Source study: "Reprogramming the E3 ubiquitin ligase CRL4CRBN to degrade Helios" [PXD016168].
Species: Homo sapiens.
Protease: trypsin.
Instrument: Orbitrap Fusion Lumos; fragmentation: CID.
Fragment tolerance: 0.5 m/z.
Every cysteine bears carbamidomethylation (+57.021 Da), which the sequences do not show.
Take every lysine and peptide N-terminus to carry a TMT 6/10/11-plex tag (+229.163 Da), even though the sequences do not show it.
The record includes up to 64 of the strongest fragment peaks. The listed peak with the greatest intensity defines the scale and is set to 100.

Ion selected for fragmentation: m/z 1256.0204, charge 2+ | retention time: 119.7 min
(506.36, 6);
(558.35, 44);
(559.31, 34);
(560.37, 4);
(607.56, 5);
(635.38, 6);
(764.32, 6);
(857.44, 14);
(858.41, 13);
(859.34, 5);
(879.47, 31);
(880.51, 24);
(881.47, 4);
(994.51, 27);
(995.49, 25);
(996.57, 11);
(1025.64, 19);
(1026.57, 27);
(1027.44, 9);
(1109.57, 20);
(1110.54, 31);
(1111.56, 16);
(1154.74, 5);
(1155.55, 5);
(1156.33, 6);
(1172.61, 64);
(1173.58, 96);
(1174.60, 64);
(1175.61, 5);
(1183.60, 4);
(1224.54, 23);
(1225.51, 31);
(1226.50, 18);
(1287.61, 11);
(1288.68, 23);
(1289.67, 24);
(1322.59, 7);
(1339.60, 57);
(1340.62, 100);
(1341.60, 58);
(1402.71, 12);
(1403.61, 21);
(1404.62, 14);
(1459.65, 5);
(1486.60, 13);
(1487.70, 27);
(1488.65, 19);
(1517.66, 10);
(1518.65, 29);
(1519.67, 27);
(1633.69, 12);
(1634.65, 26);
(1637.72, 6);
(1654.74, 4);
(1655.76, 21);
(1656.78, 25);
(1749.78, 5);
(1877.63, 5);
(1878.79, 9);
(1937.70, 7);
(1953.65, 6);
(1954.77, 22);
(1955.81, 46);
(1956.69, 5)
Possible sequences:
* FEEEDDDDDFPAPSDGYYR (0.99)
PTMs: only the fixed ones; Chemical formula: C107[13C]4H148N23[15N]O43; Error: +1.0 ppm; Cleavages seen: 11 of 18; Organism: Homo sapiens; Measured neutral mass: 2510.026 Da; Order not shown by the fragments: F1-E2, P11-A12, P13-D15, G16-R19
Peak assignments:
506.36 b2+
558.35 y4+
607.56 a3+
635.38 b3+
764.32 b4+
857.44 y7+
879.47 b5+
994.51 b6+
1025.64 y9+
1109.57 b7+
1154.74 y10-H2O+
1172.61 y10+
1224.54 b8+
1287.61 y11+
1322.59 b9-NH3+
1339.60 b9+
1402.71 y12+
1486.60 b10+
1517.66 y13+
1637.72 b12-NH3+
1654.74 b12+